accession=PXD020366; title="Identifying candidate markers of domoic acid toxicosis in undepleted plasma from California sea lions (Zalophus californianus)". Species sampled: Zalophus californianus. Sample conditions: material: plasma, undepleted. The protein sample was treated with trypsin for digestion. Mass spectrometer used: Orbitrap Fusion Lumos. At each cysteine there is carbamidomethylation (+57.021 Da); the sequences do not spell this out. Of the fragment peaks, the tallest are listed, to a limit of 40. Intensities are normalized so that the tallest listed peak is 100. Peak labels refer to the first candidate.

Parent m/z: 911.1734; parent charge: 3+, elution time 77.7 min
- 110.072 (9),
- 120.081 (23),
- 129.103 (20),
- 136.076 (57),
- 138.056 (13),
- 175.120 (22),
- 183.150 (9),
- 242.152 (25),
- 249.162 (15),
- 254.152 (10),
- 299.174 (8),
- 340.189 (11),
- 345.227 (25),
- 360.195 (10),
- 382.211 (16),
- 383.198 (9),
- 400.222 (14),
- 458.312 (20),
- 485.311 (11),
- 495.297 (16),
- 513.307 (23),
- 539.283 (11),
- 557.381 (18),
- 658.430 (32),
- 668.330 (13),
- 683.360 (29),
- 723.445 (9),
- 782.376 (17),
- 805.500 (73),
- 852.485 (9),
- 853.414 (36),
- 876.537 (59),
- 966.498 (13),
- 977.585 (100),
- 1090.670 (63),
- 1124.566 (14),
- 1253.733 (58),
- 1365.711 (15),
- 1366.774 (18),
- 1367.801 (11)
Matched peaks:
- 120.08: immonium F
- 136.08: immonium Y
- 175.12: y1
- 242.15: b2
- 299.17: b3
- 340.19: internal-PIE
- 345.23: y3
- 382.21: b4-H2O
- 383.20: b4-NH3
- 400.22: b4
- 458.31: y4
- 485.31: a5
- 495.30: b5-H2O
- 513.31: b5
- 539.28: internal-PIEAQ
- 557.38: y5
- 658.43: y6
- 668.33: internal-PIEAQE
- 723.45: b7
- 805.50: y7
- 852.49: b8
- 876.54: y8
- 977.59: y9
- 1090.67: y10
- 1253.73: y11
- 1365.71: b13
Peptide call: LQGTLPIEAQENALYLTAFTVIGIR
How sure: 0.99
PTMs: none
Precursor mass error: +1.0 ppm
Bonds covered: 17 of 24
From protein: Complement C5 (C5, A0A6J2EZS2)
Location: 1129-1153
Precursor neutral mass: 2730.498 Da
Order not fixed by the main ion series: L1-Q2, P6-I7, A9-A13, G23-I24